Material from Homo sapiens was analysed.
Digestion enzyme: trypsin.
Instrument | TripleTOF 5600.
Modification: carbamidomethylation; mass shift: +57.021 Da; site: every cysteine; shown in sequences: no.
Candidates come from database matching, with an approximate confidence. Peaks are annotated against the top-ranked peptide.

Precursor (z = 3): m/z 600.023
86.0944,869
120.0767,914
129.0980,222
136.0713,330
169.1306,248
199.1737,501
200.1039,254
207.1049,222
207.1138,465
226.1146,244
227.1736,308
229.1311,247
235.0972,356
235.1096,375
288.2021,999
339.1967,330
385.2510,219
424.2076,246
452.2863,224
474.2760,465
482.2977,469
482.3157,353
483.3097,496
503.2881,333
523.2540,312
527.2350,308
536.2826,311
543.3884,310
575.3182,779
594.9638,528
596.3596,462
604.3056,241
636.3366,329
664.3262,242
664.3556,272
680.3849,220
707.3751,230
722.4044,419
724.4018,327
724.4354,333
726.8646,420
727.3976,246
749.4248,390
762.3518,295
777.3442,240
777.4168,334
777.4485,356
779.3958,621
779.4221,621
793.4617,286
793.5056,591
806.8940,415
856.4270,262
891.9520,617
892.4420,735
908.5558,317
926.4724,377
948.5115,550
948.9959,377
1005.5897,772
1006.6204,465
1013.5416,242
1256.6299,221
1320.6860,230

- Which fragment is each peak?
  288.2021 [y2 +IR], 385.2510 [y3 +P], 482.3157 [y4 +P], 596.3596 [y5 +N], 724.4018 [y6 +Q], 1005.5897 [y9 +PAL], 503.2881 [y9++], 227.1736 [b2 +IL], 680.3849 [b7], 793.4617 [b8 +L], 707.3751 [y6-NH3], 777.4485 [y15-H2O++], 226.1146 [internal PGA], 86.0944 [imm(L/I)]

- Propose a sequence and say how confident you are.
  ILLDPGALPALQNPPIR 99%

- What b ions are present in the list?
  b2, b7 and b8.

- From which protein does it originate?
  Transforming growth factor beta receptor type 3 (TGFBR3, Q03167), residues 376 to 392.

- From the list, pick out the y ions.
  y2, y3, y4, y5, y6 and y9.